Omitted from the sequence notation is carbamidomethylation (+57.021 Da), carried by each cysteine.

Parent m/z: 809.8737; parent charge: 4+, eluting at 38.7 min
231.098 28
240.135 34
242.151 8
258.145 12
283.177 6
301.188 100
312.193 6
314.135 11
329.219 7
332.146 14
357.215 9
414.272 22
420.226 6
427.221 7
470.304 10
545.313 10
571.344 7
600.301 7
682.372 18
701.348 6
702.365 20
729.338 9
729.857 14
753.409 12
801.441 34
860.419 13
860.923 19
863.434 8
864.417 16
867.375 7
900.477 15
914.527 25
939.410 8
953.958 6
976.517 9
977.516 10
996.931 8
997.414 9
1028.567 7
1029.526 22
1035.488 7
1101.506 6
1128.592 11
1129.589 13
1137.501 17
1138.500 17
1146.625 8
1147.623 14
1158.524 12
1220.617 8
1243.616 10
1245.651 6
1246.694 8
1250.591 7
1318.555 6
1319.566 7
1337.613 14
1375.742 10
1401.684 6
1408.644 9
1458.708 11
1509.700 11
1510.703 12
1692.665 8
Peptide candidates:
#1 TETIKEVINSEDGSDCGGTDVEFAHMLPGK | 99%
Theoretical neutral mass: 3235.4649 Da
Observed mass: 3235.466 Da
Fragment ions: y3 = 301.188 | int. KE-H2O = 240.135 | b7 = 801.441 | b2 = 231.098 | b8 = 914.527 | y9 = 1029.526 | y4 = 414.272 | b6 = 702.365 | y6 = 682.372 | y8 = 900.477 | y14++ = 729.857 | b3 = 332.146 | y10 iso1 = 1129.589 | y7 = 753.409 | int. KE = 258.145 | y14 = 1458.708 | y10 = 1128.592 | b3-H2O = 314.135 | y5 = 545.313 | y11 = 1243.616 | int. KEV = 357.215 | y18++ = 939.410 | y19++ = 996.931 | b4-H2O = 427.221 | b9 = 1028.567 | y3-H2O = 283.177 | y13 = 1401.684 | y13++ = 701.348

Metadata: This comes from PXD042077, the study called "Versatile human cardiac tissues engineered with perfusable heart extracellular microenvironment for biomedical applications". Sample: Sus scrofa domesticus. Conditions of this sample: material: decellularized heart extracellular matrix hydrogel. Enzyme: trypsin. Fragmentation: HCD; instrument: Q Exactive HF.